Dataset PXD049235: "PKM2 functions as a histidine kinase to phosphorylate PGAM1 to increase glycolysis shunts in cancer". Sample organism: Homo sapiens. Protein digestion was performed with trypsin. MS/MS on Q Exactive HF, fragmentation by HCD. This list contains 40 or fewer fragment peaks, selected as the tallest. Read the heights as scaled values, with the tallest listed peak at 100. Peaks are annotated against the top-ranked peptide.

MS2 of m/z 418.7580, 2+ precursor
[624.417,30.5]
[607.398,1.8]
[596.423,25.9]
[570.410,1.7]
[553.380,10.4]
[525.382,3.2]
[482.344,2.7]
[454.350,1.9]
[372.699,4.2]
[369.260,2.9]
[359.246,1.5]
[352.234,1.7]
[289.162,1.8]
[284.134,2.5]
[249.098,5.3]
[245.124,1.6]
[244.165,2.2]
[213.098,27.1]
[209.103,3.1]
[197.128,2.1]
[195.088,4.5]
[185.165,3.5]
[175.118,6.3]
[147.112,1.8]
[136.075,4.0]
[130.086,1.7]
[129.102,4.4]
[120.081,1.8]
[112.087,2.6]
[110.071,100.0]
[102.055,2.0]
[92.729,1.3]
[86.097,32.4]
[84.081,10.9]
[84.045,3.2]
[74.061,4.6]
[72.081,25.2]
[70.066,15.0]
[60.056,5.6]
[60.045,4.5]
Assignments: 213.10 [y2]; 284.13 [y3]; 369.26 [b3]; 482.34 [b4]; 553.38 [b5]; 624.42 [b6]; 195.09 [y2-H2O]; 352.23 [b3-NH3]; 454.35 [a4]; 525.38 [a5]; 596.42 [a6]; 209.10 [int. AH]; 72.08 [V immonium]; 86.10 [L/I immonium]; 110.07 [H immonium]; 112.09 [R-NH3 immonium]
Top candidate: RVLIAAHG (confidence 0.45); alternatively RVIIAAHG (confidence 0.45)
Precursor neutral mass: 835.501 Da